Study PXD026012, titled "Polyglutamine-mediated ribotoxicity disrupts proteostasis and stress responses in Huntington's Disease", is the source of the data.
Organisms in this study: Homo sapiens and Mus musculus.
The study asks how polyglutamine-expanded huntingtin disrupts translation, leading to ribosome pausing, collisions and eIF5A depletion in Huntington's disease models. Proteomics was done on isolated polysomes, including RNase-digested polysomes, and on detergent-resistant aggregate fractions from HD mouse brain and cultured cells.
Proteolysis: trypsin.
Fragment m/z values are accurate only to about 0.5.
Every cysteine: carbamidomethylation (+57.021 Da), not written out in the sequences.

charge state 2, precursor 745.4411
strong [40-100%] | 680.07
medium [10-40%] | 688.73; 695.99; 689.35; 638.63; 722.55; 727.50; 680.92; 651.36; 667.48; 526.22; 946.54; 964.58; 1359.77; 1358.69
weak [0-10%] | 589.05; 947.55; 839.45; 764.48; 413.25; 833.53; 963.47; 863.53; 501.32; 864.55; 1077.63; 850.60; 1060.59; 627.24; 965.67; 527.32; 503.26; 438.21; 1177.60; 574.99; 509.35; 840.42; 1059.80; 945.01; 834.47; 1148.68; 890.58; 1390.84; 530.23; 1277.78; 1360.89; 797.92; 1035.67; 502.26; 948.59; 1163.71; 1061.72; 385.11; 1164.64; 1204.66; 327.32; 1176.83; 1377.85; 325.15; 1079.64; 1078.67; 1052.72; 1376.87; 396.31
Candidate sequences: {"IVEAIIHSPELIR": "confident, 98%"}
Formula: C68H116N18O19; Matched intensity: 48%; Backbone bonds with an ion: 7 of 12; Neutral mass: 1488.868 Da; Termini: one end was not made by the enzyme; Order not fixed by the main ion series: I6-S8, E10-R13
Fragment annotation: 385.11: a4; 413.25: b4; 526.22: b5; 527.32: b5 isotope; 530.23: y4; 574.99: y10++; 627.24: y5; 680.07: y12-H2O++; 688.73: y12++; 833.53: y7-H2O; 863.53: b8; 946.54: y8-H2O; 947.55: y8-H2O isotope; 964.58: y8; 965.67: y8 isotope; 1060.59: y9-NH3; 1061.72: y9-NH3 isotope; 1077.63: y9; 1078.67: y9 isotope; 1148.68: y10; 1277.78: y11; 1358.69: y12-H2O; 1359.77: y12-NH3; 1360.89: y12-NH3 isotope; 1376.87: y12; 1377.85: y12 isotope